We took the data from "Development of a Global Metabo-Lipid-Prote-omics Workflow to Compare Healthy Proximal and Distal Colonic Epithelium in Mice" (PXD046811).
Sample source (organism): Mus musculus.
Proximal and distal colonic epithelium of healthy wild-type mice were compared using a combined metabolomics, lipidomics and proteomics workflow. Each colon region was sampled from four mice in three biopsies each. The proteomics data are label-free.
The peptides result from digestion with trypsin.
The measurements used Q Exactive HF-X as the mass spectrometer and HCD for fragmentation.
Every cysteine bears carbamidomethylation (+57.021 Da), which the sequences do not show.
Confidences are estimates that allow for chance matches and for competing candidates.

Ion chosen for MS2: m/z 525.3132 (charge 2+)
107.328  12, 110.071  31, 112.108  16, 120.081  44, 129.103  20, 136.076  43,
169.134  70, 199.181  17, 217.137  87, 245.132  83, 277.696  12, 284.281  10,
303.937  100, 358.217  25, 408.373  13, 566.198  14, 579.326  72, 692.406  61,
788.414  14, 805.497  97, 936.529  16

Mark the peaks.
579.33: y5 | 692.41: y6 +L | 805.50: y7 +L | 936.53: y8 +M | 245.13: b2 +LM | 358.22: b3 +L | 217.14: a2 | 120.08: imm F

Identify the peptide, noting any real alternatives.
{"LMLLGSIFR": 0.99}

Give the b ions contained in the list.
b2 and b3.

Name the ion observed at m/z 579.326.
The m/z 579.326 peak is y5, meaning the last 5 residues (GSIFR), charge 1+.

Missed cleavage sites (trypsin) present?
Zero missed sites.

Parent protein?
Putative ATP-dependent RNA helicase DHX57 (Dhx57, Q6P5D3), residues 1073 to 1081.